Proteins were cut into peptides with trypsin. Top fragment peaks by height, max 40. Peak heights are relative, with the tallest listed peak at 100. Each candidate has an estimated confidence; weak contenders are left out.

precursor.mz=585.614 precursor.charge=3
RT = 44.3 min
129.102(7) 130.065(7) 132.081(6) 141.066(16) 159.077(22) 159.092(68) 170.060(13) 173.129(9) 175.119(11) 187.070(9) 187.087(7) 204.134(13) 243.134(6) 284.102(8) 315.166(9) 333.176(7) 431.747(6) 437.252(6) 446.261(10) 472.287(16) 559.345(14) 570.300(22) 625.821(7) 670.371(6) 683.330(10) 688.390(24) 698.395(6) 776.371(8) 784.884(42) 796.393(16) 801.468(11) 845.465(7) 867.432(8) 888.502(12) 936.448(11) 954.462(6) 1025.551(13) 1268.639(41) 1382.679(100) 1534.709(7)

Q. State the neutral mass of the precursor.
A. The value is 1753.820 Da, the product of (m/z − 1.00728) and 3.

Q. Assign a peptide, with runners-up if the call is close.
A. GEWNENYFSRPSLR
Assignment confidence: 0.99

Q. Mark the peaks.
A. {"159.077": "a2", "159.092": "immonium W", "175.119": "y1", "187.070": "b2", "431.747": "y7++", "472.287": "y4", "570.300": "y9++", "625.821": "y10-H2O++", "683.330": "y11-NH3++", "698.395": "y6-NH3", "776.371": "y12-NH3++", "784.884": "y12++", "845.465": "y7-NH3", "1025.551": "y8", "1268.639": "y10", "1382.679": "y11"}

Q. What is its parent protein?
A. Protein kinase domain-containing protein (SMACR_02970, A0A8S9A330), residues 591 to 604.

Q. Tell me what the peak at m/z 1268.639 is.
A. The signal at m/z 1268.639 is annotated y10: the last 10 residues (ENYFSRPSLR), charge 1+.

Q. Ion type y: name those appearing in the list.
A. y1, y4, y7, y8, y9, y10, y11 and y12.

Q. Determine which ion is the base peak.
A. You are looking at y11 at m/z 1382.679, which corresponds to the last 11 residues (NENYFSRPSLR), charge 1+.